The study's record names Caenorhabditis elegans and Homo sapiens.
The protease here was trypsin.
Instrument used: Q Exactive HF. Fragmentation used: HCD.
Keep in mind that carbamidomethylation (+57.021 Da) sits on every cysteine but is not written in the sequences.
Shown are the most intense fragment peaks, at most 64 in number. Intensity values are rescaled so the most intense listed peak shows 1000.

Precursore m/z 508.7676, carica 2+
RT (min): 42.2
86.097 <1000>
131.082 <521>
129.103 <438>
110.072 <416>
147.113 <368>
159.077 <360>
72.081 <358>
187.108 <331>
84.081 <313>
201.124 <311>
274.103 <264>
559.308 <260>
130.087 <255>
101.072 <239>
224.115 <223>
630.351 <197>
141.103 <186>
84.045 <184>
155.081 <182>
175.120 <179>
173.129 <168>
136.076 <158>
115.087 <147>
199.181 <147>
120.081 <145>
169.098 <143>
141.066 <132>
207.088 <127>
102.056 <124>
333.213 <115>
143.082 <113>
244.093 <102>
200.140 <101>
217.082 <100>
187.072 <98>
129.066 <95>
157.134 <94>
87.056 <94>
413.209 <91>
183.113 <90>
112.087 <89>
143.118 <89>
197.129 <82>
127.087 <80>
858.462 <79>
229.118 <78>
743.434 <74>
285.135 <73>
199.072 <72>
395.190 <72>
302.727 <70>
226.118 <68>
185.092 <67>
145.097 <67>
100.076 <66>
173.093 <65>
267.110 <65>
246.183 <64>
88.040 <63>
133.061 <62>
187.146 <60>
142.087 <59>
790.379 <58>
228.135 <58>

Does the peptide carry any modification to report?
No, none.

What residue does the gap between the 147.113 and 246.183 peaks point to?
Delta = 99.070; match: valine (V) (residue mass 99.068).

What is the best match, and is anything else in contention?
SADIAPESVK, probability 0.99

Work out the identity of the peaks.
y1 = 147.11, y2 = 246.18, y3 = 333.21, y5 = 559.31, y6 = 630.35, y7 = 743.43, y8 = 858.46, b2 = 159.08, b3 = 274.10, y1-H2O = 129.10, y1-NH3 = 130.09, b2-H2O = 141.07, a2 = 131.08, Imm-V = 72.08, Imm-E-H2O = 84.05, Imm-K-NH3 = 84.08, Imm-L/I = 86.10, Imm-D = 88.04, Imm-E = 102.06

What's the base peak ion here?
The peak at m/z 86.097 comes from Imm-L/I, that is, the immonium ion of leucine or isoleucine.